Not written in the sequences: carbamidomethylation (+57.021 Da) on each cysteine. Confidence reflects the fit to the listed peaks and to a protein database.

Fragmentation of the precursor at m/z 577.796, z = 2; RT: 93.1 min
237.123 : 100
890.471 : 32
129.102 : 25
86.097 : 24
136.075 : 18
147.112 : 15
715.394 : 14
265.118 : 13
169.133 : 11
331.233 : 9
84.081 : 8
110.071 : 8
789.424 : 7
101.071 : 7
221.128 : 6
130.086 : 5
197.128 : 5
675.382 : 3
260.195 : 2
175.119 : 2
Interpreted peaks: [(147.112, "y(1) +K"), (260.195, "y(2) +L"), (331.233, "y(3) +A"), (675.382, "y(6) +NMV"), (789.424, "y(7) +N"), (890.471, "y(8) +T"), (265.118, "b(2) +TY"), (129.102, "y(1)-H2O"), (130.086, "y(1)-NH3"), (237.123, "a(2)"), (84.081, "Imm-K-NH3"), (86.097, "Imm-L/I"), (136.075, "Imm-Y")]
Suggested sequence: TYTNNMVALK
How sure: 99%
PTMs: none | Elemental formula: C50H83N13O16S | Protein: Iron ABC transporter, periplasmic iron-binding protein (PP_4881, Q88DE5) | Residues: 201-210 | Species: Pseudomonas putida | Observed mass: 1153.577 Da

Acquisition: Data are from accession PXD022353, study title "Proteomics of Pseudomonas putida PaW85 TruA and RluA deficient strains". Taxonomy: Pseudomonas putida KT2440. Conditions of this sample: strain: PaW85 (KT2440 isogenic); material: whole cells; genotype: rluA deletion; medium: M9 glucose + casamino acids; time: mid-log phase. The proteins were cleaved with trypsin. Which instrument? LTQ Orbitrap XL.